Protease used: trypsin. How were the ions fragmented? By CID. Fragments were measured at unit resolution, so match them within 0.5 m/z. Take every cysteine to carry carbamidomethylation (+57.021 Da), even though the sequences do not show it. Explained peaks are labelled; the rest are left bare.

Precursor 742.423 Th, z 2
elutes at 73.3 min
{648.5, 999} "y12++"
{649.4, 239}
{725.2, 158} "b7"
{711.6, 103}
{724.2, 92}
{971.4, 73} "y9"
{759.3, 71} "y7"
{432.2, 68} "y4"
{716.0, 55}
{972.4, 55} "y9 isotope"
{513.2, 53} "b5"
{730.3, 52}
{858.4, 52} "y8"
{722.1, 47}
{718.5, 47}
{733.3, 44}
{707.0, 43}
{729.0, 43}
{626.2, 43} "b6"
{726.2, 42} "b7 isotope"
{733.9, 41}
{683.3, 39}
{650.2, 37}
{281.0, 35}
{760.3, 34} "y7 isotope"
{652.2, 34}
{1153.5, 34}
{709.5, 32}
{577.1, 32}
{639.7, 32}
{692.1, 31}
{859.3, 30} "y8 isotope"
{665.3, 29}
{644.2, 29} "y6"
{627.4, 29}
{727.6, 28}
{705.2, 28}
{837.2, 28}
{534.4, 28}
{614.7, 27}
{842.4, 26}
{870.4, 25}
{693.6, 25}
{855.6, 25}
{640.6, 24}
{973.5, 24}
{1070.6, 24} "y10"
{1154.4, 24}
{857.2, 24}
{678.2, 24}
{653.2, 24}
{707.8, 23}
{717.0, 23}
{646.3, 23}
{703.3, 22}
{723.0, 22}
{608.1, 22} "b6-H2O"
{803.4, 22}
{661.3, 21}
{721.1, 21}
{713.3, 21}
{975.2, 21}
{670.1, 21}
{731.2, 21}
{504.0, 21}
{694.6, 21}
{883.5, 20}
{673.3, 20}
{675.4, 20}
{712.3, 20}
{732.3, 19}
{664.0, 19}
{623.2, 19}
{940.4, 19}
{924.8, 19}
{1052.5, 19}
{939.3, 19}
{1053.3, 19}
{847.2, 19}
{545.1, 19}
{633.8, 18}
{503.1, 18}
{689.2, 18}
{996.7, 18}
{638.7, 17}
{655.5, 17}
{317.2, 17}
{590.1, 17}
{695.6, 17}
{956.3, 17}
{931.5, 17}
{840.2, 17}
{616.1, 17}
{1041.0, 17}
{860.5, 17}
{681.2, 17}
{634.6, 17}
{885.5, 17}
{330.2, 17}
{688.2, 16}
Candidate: TSPQVIVDVLDLGK 0.99
Modified residues: none; Elemental formula: C66H114N16O22; Intensity explained: 42%; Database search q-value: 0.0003; Residues whose order the peaks leave open: T1-S2, P3-Q4, V9-L10, D11-K14